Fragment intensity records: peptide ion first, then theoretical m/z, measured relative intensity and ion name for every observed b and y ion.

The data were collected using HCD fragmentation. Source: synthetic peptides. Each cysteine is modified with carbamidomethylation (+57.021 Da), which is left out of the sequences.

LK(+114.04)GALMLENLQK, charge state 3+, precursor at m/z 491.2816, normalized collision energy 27
147.113 -- 10 = y(1)
242.648 -- 1 = b(4)++
275.171 -- 11 = y(2)
316.174 -- 1 = y(5)++
356.229 -- 3 = b(2)
364.710 -- 3 = b(6)++
372.716 -- 12 = y(6)++
388.255 -- 6 = y(3)
421.252 -- 2 = b(7)++
438.236 -- 4 = y(7)++
484.288 -- 21 = b(4)
485.773 -- 1 = b(8)++
502.298 -- 31 = y(4)
542.795 -- 2 = b(9)++
597.372 -- 100 = b(5)
631.341 -- 90 = y(5)
679.877 -- 2 = y(11)++
728.412 -- 93 = b(6)
744.425 -- 89 = y(6)
841.496 -- 11 = b(7)
875.466 -- 12 = y(7)
970.539 -- 2 = b(8)
1084.582 -- 2 = b(9)

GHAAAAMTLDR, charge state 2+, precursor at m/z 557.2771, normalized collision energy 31
175.119 -- 14 = y(1)
195.088 -- 100 = b(2)
266.125 -- 51 = b(3)
337.162 -- 19 = b(4)
403.230 -- 2 = y(3)
408.199 -- 13 = b(5)
479.236 -- 5 = b(6)
504.278 -- 5 = y(4)
528.766 -- 10 = y(10)++
610.277 -- 3 = b(7)
635.318 -- 12 = y(5)
706.355 -- 25 = y(6)
777.392 -- 34 = y(7)
848.429 -- 56 = y(8)
919.467 -- 99 = y(9)

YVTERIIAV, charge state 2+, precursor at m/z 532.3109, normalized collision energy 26
118.086 -- 9 = y(1)
189.123 -- 21 = y(2)
263.139 -- 22 = b(2)
302.207 -- 1 = y(3)
325.169 -- 2 = b(5)++
364.187 -- 2 = b(3)
381.711 -- 5 = b(6)++
438.253 -- 2 = b(7)++
473.771 -- 3 = b(8)++
571.393 -- 3 = y(5)
649.330 -- 4 = b(5)
700.435 -- 6 = y(6)
762.414 -- 14 = b(6)
801.483 -- 100 = y(7)
875.499 -- 30 = b(7)
900.551 -- 9 = y(8)
946.536 -- 14 = b(8)

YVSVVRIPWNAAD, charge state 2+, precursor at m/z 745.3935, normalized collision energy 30
134.045 -- 10 = y(1)
205.082 -- 26 = y(2)
263.139 -- 65 = b(2)
276.119 -- 8 = y(3)
350.171 -- 19 = b(3)
390.162 -- 4 = y(4)
449.239 -- 5 = b(4)
607.838 -- 25 = b(10)++
643.356 -- 31 = b(11)++
673.294 -- 35 = y(6)
678.875 -- 6 = b(12)++
704.409 -- 44 = b(6)
786.378 -- 7 = y(7)
817.493 -- 66 = b(7)
942.479 -- 21 = y(8)
1041.548 -- 29 = y(9)
1100.625 -- 21 = b(9)
1140.616 -- 12 = y(10)
1214.668 -- 17 = b(10)
1227.648 -- 100 = y(11)
1285.705 -- 7 = b(11)

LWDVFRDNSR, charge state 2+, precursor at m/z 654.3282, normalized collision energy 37
175.119 -- 36 = y(1)
262.151 -- 9 = y(2)
300.171 -- 18 = b(2)
376.194 -- 53 = y(3)
397.699 -- 6 = y(6)++
415.198 -- 30 = b(3)
447.233 -- 100 = y(7)++
491.221 -- 18 = y(4)
504.746 -- 12 = y(8)++
514.266 -- 3 = b(4)
597.786 -- 16 = y(9)++
794.390 -- 2 = y(6)
817.436 -- 5 = b(6)
932.462 -- 21 = b(7)
1008.486 -- 4 = y(8)
1046.505 -- 5 = b(8)
1133.537 -- 3 = b(9)

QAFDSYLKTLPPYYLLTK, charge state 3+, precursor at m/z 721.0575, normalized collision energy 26
147.113 -- 2 = y(1)
200.103 -- 8 = b(2)
248.160 -- 2 = y(2)
347.171 -- 1 = b(3)
361.245 -- 1 = y(3)
449.258 -- 3 = y(7)++
497.784 -- 91 = y(8)++
527.764 -- 6 = b(9)++
554.326 -- 1 = y(9)++
584.306 -- 5 = b(10)++
637.392 -- 1 = y(5)
800.455 -- 3 = y(6)
825.378 -- 5 = b(7)
850.487 -- 7 = y(14)++
897.508 -- 25 = y(7)
900.964 -- 1 = b(15)++
908.001 -- 7 = y(15)++
981.535 -- 28 = y(16)++
994.561 -- 100 = y(8)
1017.053 -- 6 = y(17)++
1054.520 -- 4 = b(9)
1107.645 -- 3 = y(9)
1167.604 -- 6 = b(10)
1208.693 -- 6 = y(10)